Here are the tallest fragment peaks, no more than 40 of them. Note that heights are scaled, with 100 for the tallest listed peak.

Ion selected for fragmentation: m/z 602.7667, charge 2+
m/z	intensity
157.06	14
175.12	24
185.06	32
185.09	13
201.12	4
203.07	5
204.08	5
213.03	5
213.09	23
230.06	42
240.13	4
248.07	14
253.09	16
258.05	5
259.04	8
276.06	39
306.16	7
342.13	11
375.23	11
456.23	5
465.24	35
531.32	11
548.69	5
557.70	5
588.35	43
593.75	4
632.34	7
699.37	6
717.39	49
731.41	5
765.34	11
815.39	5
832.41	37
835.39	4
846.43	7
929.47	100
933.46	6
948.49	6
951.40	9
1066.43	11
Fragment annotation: y1 at 175.12, int. DP-CO at 185.09, int. VT at 201.12, int. DP at 213.09, a2 at 248.07, b2-H2O at 258.05, b2 at 276.06, int. PDE at 342.13, y3 at 375.23, y9-H2O++ at 456.23, y9++ at 465.24, y5 at 531.32, y6 at 588.35, y7-H2O at 699.37, y7 at 717.39, y8-NH3 at 815.39, y8 at 832.41, y9 at 929.47
Assignment: C[Carbamidomethyl]DPDEGGVTVR, probability 99%
Molecular formula: C47H77N15O20S | Precursor mass error: -0.1 ppm | Backbone bonds with an ion: 7 of 10 | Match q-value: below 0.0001 | Protein match: FAD dependent oxidoreductase domain-containing protein (SPO0543, Q5LW01) | Position in protein: 230-240 | Protein's organism: Ruegeria pomeroyi | Neutral mass: 1203.519 Da | Residues the ladder does not order: C1-D2, G7-V8, T9-V10

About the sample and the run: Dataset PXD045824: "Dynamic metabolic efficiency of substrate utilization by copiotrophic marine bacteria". The study covers Alteromonas macleodii and Ruegeria pomeroyi DSS-3. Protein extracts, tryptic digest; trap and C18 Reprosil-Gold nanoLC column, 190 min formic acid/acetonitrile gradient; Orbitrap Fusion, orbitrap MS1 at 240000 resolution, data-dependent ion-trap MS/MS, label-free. Recorded for this sample: strain: DSS-3; material: cells; medium: acetate. Protease used: trypsin. MS used: Orbitrap Fusion.